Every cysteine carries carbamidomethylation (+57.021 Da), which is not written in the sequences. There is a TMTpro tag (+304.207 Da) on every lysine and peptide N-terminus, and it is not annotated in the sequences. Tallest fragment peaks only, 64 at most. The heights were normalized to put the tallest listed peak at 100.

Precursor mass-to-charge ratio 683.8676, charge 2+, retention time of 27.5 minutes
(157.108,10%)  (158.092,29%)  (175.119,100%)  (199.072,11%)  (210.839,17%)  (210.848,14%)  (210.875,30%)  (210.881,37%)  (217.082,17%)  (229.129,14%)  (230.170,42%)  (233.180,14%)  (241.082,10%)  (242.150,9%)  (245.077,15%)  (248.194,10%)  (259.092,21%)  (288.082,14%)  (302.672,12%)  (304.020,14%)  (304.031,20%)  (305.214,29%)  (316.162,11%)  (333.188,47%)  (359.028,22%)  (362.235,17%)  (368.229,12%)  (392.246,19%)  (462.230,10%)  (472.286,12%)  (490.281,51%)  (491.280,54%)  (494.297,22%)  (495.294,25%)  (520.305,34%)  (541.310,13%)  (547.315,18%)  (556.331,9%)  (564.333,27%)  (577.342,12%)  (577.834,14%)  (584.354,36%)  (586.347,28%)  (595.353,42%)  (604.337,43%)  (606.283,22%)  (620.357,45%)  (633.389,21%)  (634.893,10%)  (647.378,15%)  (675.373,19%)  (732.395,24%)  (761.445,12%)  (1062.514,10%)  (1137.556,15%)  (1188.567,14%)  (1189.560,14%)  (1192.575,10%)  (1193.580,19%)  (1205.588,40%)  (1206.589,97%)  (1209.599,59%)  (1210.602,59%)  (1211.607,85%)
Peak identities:
mz,ion
175.12,y1+ +R
333.19,y3+ +SA
462.23,y4+ +E
606.28,y6+ +GS
392.25,b1+ +S
520.31,b2+ +Q
633.39,b3+ +L
761.45,b4+ +Q
157.11,y1-H2O+
158.09,y1-NH3+
229.13,y2-NH3+
316.16,y3-NH3+
305.21,whole tag
Suggested sequence: SQLQGSESAR
Estimated confidence: 0.99
Mods: only the fixed ones | Calculated mass: 1365.7173 Da | Mass error: +2.4 ppm | Bond coverage: 7 of 9 | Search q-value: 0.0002 | Precursor neutral mass: 1365.721 Da | Residues the ladder does not order: G5-S6, S8-A9

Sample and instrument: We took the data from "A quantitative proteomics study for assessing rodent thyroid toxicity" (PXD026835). The sample originates from Rattus norvegicus. Male Wistar rats were fed the direct thyroid toxicant propylthiouracil or the indirect toxicant phenytoin at two doses for 2 or 4 weeks, or 4 weeks plus 2 weeks recovery, with vehicle-diet controls, to study thyroid toxicity by multi-omics. Liver and thyroid proteomes were measured in TMTpro 16-plex mixes, each combining treatment groups, controls and a pooled reference. The runs here are the two fractions of one liver TMT mix. Sample details: strain: Wistar (RjHan:WI), male; material: liver; fraction: 2. Digestion protease: trypsin. Acquired on Q Exactive HF with HCD.